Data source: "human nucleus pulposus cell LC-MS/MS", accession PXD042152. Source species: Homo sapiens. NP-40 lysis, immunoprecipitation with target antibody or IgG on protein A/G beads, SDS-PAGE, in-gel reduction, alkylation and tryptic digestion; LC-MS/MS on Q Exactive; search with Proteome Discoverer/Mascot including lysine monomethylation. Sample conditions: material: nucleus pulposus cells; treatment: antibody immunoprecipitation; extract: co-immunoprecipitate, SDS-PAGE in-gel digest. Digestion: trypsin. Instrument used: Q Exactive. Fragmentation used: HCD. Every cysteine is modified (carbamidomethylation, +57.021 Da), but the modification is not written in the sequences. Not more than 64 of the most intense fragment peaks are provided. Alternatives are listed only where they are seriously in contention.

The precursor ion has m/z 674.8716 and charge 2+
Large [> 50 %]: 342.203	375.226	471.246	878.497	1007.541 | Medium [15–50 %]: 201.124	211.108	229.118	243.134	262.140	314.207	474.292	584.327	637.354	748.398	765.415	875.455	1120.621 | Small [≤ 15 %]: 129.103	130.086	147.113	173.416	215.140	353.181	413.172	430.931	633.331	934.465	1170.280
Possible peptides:
1. [+27.9949]-TVLELQYVLDK [high, 90%]
Modifications: formylation on the N-terminus; Elemental formula: C62H101N13O20; Calculated monoisotopic mass: 1347.7286 Da; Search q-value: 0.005; Protein match: Caprin-1 (CAPRIN1, Q14444); Species: Homo sapiens; Precursor neutral mass: 1347.729 Da
Matched peaks:
129.103,y1-H2O
130.086,y1-NH3
147.113,y1
201.124,a2
211.108,b2-H2O
215.140,internal-LE-CO
229.118,b2
243.134,internal-LE
262.140,y2
314.207,a3
342.203,b3
375.226,y3
471.246,b4
474.292,y4
584.327,b5
637.354,y5
748.398,y6-NH3
765.415,y6
875.455,b7
878.497,y7
1007.541,y8
1120.621,y9